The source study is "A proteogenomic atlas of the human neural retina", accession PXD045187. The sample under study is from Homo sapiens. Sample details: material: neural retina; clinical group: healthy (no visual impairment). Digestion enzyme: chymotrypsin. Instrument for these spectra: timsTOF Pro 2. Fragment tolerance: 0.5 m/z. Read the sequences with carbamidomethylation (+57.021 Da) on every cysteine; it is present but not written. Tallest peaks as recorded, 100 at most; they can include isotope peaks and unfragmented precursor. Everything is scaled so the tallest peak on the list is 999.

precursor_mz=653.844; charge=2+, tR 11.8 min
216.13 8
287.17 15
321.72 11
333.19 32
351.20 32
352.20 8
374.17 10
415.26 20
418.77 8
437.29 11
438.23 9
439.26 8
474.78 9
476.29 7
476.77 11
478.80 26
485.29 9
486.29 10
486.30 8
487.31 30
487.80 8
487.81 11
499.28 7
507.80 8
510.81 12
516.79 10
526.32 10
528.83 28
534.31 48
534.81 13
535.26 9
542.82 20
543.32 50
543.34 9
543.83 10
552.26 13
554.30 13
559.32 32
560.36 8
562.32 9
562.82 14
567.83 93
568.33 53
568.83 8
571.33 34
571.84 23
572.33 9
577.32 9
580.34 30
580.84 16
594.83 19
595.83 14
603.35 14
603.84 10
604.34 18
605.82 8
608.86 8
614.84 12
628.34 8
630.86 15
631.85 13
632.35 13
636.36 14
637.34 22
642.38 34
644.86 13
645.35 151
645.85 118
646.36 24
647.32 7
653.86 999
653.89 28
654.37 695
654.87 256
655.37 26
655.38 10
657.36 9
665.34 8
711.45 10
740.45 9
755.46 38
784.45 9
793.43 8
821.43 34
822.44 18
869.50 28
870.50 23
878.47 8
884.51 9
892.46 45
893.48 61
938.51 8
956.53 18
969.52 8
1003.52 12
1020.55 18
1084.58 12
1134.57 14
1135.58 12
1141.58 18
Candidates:
1. TANKARLNSQGF (confidence 0.99)
Mods: none
Formula: C55H91N19O18
Calculated mass: 1305.6789 Da
Matched intensity: 17%
Bond coverage: 11 of 11
Source protein: Retinoschisin (RS1, O15537)
Precursor neutral mass: 1305.673 Da
Residues the ladder does not order: none
Fragment assignments:
567.83	y10^2
892.46	y8
755.46	b7
821.43	y7
571.33	b11^2
642.38	b6
333.19	y3-18
351.20	y3
869.50	b8
478.80	b9^2
415.26	b4
542.82	b10^2
822.44	y7 13C
1141.58	b11
1020.55	y9
956.53	b9
287.17	b3
603.35	y11^2
1134.57	y10
552.26	y5
644.86	p-18^2
1135.58	y10 13C
1084.58	b10
510.81	y9^2
1003.52	y9-17
486.29	b5
938.51	b9-18
352.20	y3 13C
665.34	y6